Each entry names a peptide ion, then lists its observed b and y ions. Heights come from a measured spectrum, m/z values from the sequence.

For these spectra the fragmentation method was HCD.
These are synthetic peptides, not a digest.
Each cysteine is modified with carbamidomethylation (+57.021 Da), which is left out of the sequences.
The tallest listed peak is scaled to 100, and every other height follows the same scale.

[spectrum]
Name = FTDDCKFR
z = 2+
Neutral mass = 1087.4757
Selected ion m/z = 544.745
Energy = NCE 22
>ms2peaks
[175.119,12] y1
[249.123,42] b2
[305.660,3] y4^2
[322.187,16] y2
[363.174,10] y5^2
[364.150,10] b3
[420.687,53] y6^2
[450.282,7] y3
[471.211,81] y7^2
[479.177,20] b4
[610.313,36] y4
[725.340,22] y5
[767.303,7] b6
[840.367,100] y6
[914.371,7] b7
[941.415,20] y7

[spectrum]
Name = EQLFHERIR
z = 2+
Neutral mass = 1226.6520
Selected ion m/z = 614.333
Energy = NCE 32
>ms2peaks
[175.119,86] y1
[258.108,87] b2
[288.203,24] y2
[355.706,17] y5^2
[371.193,25] b3
[429.241,28] y6^2
[444.304,40] y3
[470.735,6] b7^2
[485.783,38] y7^2
[518.261,5] b4
[527.277,11] b8^2
[549.812,100] y8^2
[573.347,13] y4
[655.320,12] b5
[710.406,24] y5
[784.362,18] b6
[857.474,23] y6
[940.464,24] b7
[970.558,15] y7
[1053.548,23] b8

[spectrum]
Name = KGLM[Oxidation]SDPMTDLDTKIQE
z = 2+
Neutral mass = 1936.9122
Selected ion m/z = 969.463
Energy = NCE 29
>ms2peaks
[276.119,45] y2
[299.208,9] b3
[389.203,22] y3
[517.298,18] y4
[618.346,41] y5
[648.302,100] b6
[660.794,8] b12^2
[711.318,13] b13^2
[733.373,10] y6
[831.907,92] b15^2
[846.457,15] y7
[876.395,20] b8
[895.937,44] b16^2
[977.443,12] b9
[1062.531,5] y9
[1092.470,35] b10
[1205.554,15] b11
[1290.625,32] y11
[1320.581,32] b12
[1421.629,19] b13

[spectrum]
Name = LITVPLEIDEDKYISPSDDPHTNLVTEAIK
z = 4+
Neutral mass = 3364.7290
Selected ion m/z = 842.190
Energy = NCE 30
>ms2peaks
[147.113,9] y1
[227.175,37] b2
[260.197,6] y2
[328.223,29] b3
[331.234,4] y3
[427.292,2] b4
[460.277,1] y4
[561.324,4] y5
[563.317,13] y10^2
[611.843,86] y11^2
[660.393,1] y6
[669.357,7] y12^2
[726.870,2] y13^2
[818.912,20] y15^2
[862.429,23] y16^2
[867.429,2] y23^3
[887.520,5] y8
[910.443,5] y24^3
[918.971,4] y17^2
[948.138,3] y25^3
[969.494,1] b26^3
[980.489,100] y26^3
[988.567,13] y9
[1000.502,6] y18^2
[1013.512,7] y27^3
[1047.194,9] y28^3
[1064.550,2] y19^2
[1125.626,4] y10
[1186.584,2] y21^2
[1222.679,12] y11
[1244.098,6] y22^2
[1300.640,4] y23^2
[1365.161,2] y24^2
[1470.230,4] y26^2

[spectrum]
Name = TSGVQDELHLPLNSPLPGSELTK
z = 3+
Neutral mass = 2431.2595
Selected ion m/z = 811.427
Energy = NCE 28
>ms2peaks
[147.113,4] y1
[189.087,20] b2
[246.108,20] b3
[248.160,4] y2
[345.177,15] b4
[361.245,2] y3
[366.200,17] y7^2
[422.742,2] y8^2
[471.269,19] y9^2
[473.235,4] b5
[484.228,8] b9^2
[490.287,1] y4
[514.785,7] y10^2
[540.770,8] b10^2
[571.806,1] y11^2
[577.319,2] y5
[588.262,2] b6
[589.296,3] b11^2
[634.341,5] y6
[645.838,5] b12^2
[676.875,21] y13^2
[702.859,7] b13^2
[731.393,100] y7
[733.417,9] y14^2
[746.376,19] b14^2
[794.902,4] b15^2
[801.946,4] y15^2
[830.389,2] b8
[844.477,7] y8
[851.444,4] b16^2
[858.488,4] y16^2
[923.009,4] y17^2
[928.481,1] b18^2
[941.530,54] y9
[967.448,7] b9
[971.997,2] b19^2
[980.523,18] y18^2
[1028.562,16] y10
[1044.552,24] y19^2
[1080.532,18] b10
[1094.086,3] y20^2
[1122.597,22] y21^2
[1142.605,12] y11
[1143.584,6] b22^2
[1166.113,2] y22^2
[1255.689,3] y12
[1290.669,6] b12
[1352.742,18] y13
[1404.712,4] b13
[1465.826,2] y14
[1491.744,5] b14

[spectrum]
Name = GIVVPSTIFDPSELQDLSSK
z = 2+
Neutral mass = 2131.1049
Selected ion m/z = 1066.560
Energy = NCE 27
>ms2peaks
[171.113,12] b2
[270.181,100] b3
[321.177,4] y3
[369.250,28] b4
[677.346,4] y6
[767.466,6] b8
[790.430,6] y7
[882.439,78] y16^2
[931.973,19] y17^2
[1103.558,48] y10
[1218.585,23] y11
[1365.653,28] y12
[1478.737,11] y13
[1666.817,5] y15
[1763.870,57] y16

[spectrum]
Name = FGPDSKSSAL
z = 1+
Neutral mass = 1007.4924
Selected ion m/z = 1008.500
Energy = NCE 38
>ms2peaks
[205.097,58] b2
[302.150,36] b3
[417.177,74] b4
[504.209,57] b5
[505.298,100] y5
[592.330,57] y6
[632.304,50] b6
[719.336,62] b7
[804.410,30] y8

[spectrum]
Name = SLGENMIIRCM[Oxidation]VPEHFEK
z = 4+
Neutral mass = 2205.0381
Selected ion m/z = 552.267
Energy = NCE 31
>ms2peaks
[147.113,57] y1
[201.123,81] b2
[258.145,20] b3
[276.155,9] y2
[393.693,24] y6^2
[423.224,20] y3
[501.230,8] b5
[525.599,7] y12^3
[560.283,19] y4
[569.279,8] y13^3
[607.293,8] y14^3
[644.304,8] b16^3
[650.307,14] y15^3
[669.315,17] y16^3
[674.810,36] y10^2
[731.352,100] y11^2
[745.355,5] b7
[786.378,91] y6
[787.895,90] y12^2
[853.415,44] y13^2
[885.446,8] y7
[910.436,67] y14^2